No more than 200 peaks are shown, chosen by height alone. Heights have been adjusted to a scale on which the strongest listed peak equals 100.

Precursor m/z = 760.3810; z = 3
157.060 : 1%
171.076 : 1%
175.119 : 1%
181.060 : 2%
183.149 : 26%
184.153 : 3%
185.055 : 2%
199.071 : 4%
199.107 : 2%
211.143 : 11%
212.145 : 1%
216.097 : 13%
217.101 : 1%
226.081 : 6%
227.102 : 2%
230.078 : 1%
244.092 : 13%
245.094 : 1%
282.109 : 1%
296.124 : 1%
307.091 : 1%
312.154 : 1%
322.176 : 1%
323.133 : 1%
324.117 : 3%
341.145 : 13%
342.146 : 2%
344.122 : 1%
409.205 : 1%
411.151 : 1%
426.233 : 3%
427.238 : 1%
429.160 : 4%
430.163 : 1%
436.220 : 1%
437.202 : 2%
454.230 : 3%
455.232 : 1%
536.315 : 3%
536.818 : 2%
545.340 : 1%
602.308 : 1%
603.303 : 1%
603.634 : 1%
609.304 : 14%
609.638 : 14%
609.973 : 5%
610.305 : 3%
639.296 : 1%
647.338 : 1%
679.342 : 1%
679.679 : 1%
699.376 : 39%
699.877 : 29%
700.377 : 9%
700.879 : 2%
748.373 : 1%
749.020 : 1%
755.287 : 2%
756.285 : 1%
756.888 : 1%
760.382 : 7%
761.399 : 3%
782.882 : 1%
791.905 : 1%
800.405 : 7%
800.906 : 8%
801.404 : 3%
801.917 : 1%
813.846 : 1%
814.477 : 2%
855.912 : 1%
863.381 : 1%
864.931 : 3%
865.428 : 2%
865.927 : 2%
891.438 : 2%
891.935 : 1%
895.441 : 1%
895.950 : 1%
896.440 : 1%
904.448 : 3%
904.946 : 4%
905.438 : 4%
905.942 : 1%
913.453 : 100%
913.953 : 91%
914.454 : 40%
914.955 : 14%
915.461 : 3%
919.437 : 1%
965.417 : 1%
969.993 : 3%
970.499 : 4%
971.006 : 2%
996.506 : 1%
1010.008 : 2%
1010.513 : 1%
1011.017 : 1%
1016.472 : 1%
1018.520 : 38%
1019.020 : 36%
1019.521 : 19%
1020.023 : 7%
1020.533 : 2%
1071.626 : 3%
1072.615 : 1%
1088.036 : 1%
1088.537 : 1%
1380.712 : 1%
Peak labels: 175.119 [y1+], 545.340 [y5+], 814.477 [y8+], 1071.626 [y10+], 536.315 [y10++], 699.376 [y13++], 756.888 [y14++], 800.405 [y15++], 864.931 [y16++], 913.453 [y17++], 969.993 [y18++], 1018.520 [y19++], 244.092 [b2+], 341.145 [b3+], 454.230 [b4+], 1380.712 [y13-NH3+], 748.373 [y14-NH3++], 904.448 [y17-H2O++], 904.946 [y17-NH3++], 1010.008 [y19-NH3++], 226.081 [b2-H2O+], 323.133 [b3-H2O+], 324.117 [b3-NH3+], 436.220 [b4-H2O+], 437.202 [b4-NH3+], 216.097 [a2+], 426.233 [a4+], 760.382 [precursor+++], 183.149 [int(PI-CO)], 199.107 [int(TP)], 211.143 [int(PI)], 227.102 [int(EP)], 230.078 [int(ND)], 429.160 [int(PESD)], 639.296 [int(PIPESD)], 184.153 [int(PI-CO) M+1], 212.145 [int(PI) M+1], 217.101 [a2+ M+1], 245.094 [b2+ M+1], 342.146 [b3+ M+1], 427.238 [a4+ M+1], 430.163 [int(PESD) M+1], 455.232 [b4+ M+1], 536.818 [y10++ M+1], 699.877 [y13++ M+1], 700.377 [y13++ M+2], 700.879 [y13++ M+3], 800.906 [y15++ M+1], 801.404 [y15++ M+2], 865.428 [y16++ M+1], 865.927 [y16++ M+2], 913.953 [y17++ M+1], 914.454 [y17++ M+2], 914.955 [y17++ M+3], 970.499 [y18++ M+1], 971.006 [y18++ M+2], 1010.513 [y19-NH3++ M+1], 1011.017 [y19-NH3++ M+2], 1019.020 [y19++ M+1], 1019.521 [y19++ M+2], 1020.023 [y19++ M+3]
Matches: {"NEPIPESDPNDRTPTAGLLSR": "high"}
Mods: none | Elemental formula: C95H155N29O36 | Calculated monoisotopic mass: 2278.1190 Da | Mass error: +1.0 ppm | Explained intensity: 88% | Bonds covered: 11 of 20 | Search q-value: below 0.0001 | Protein: Trehalose-6-phosphate synthase (100120006, A0A7M7IZH9)

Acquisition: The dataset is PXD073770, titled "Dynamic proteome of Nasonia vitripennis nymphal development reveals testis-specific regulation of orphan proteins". The material is from Nasonia vitripennis. Digest: trypsin. What were the spectra measured on? Q Exactive HF.